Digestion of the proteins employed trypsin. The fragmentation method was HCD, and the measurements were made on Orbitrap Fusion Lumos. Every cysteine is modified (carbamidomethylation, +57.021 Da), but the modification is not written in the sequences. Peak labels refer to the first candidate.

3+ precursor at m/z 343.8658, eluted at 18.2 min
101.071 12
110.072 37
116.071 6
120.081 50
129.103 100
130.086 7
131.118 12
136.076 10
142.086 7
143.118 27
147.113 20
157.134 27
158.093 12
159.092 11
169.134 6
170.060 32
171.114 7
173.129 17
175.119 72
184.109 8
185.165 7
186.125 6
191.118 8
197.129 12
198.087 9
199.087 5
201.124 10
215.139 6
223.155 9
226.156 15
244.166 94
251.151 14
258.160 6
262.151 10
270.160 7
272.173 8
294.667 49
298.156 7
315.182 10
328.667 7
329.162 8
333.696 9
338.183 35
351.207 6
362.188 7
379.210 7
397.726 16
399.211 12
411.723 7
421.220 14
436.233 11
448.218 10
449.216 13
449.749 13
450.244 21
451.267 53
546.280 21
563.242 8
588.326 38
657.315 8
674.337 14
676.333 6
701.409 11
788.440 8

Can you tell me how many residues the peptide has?
Length: 8 residues.

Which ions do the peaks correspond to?
175.119: y1+
338.183: y2+
451.267: y3+
588.326: y4+
294.667: y4++
701.409: y5+
351.207: y5++
788.440: y6+
158.093: y1-NH3+
449.749: y7-H2O++
450.244: y7-NH3++
101.071: immonium Q
110.072: immonium H
136.076: immonium Y

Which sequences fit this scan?
LQSLHLYR (99%)

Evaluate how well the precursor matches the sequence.
The mass error is -1.1 ppm, as the calculated m/z is 343.8662.